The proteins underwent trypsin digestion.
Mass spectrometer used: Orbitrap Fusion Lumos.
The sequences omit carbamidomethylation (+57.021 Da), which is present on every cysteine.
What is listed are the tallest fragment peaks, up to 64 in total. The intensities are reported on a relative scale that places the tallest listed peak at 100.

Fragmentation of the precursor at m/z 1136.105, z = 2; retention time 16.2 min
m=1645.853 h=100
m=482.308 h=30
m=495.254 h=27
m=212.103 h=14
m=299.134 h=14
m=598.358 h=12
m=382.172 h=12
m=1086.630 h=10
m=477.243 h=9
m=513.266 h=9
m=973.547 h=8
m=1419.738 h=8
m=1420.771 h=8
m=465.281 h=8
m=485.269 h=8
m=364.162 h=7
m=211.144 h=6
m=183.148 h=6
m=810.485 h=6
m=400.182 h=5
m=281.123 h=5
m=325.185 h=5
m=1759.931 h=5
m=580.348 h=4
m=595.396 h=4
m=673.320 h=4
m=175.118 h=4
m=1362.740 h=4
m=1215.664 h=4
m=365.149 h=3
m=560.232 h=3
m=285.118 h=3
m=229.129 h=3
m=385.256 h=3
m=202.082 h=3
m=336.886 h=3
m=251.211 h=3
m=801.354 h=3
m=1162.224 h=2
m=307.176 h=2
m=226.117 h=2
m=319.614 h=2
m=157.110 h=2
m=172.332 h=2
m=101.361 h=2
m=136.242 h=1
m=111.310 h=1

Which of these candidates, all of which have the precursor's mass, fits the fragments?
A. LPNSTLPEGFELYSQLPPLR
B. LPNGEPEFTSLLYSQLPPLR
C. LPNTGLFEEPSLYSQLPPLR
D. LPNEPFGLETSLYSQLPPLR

A fits best.

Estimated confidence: 99%
Ion assignments: y1 175.12, y3 385.26, y4 482.31, y5 595.40, y7 810.49, y8 973.55, y9 1086.63, y10 1215.66, y11 1362.74, y14 1645.85, b2 211.14, b3 325.19, b5 513.27, y1-H2O 157.11, y4-NH3 465.28, b3-H2O 307.18, b5-H2O 495.25, a2 183.15, a5 485.27, internal NS 202.08, internal PN 212.10, internal PNS-H2O 281.12, internal PNS 299.13, internal PNST 400.18, internal PEGFE 560.23, internal PEGFEL 673.32